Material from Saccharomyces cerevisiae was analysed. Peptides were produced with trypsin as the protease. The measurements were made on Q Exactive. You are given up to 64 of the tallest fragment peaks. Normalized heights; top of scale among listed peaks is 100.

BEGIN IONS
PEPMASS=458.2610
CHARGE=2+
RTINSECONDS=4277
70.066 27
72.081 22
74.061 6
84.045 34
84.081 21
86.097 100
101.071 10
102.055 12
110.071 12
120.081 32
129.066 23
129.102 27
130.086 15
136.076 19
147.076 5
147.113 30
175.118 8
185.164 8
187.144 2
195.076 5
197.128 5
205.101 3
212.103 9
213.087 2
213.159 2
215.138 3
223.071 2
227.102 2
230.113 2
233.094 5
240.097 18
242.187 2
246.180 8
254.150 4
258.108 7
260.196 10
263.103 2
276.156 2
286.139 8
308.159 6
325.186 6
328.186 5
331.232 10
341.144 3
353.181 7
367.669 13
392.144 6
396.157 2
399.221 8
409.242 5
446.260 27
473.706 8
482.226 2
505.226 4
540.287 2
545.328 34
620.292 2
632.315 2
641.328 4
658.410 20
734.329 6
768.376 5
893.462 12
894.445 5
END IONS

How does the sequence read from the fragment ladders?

Since the precursor at m/z 458.2610 has charge 2+, its neutral mass is 914.507 Da.

Stepping through the y ions from the C-terminus, beginning from water plus a proton (19.018):
y1 147.113: +128.095 = K
y2 260.196: +113.083 = L/I
y3 331.232: +71.036 = A
y4 446.260: +115.028 = D
y5 545.328: +99.068 = V
y6 658.410: +113.082 = L/I
Delta mass, final y ion to intact peptide (MH+): 257.10 = perhaps A + W, or E + Q (order unknown)

Together the steps give [257.10]LVDALK, with each open stretch written as its mass. L is written for L/I.

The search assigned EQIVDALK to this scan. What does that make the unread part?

257.10 Da is EQ, whose residues add up to 257.101.
Its calculated mass is 914.507 Da, and the precursor gives 914.507.

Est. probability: 99%
Fragment matches: 147.113 y1; 260.196 y2; 331.232 y3; 446.260 y4; 545.328 y5; 658.410 y6; 258.108 b2; 129.102 y1-H2O; 130.086 y1-NH3; 242.187 y2-H2O; 240.097 b2-H2O; 353.181 b3-H2O; 102.055 a1; 230.113 a2; 185.164 internal IV-CO; 213.159 internal IV; 286.139 internal VDA; 328.186 internal IVD; 399.221 internal IVDA; 72.081 immonium V; 84.045 immonium E-H2O; 84.081 immonium K-NH3; 86.097 immonium L/I; 101.071 immonium Q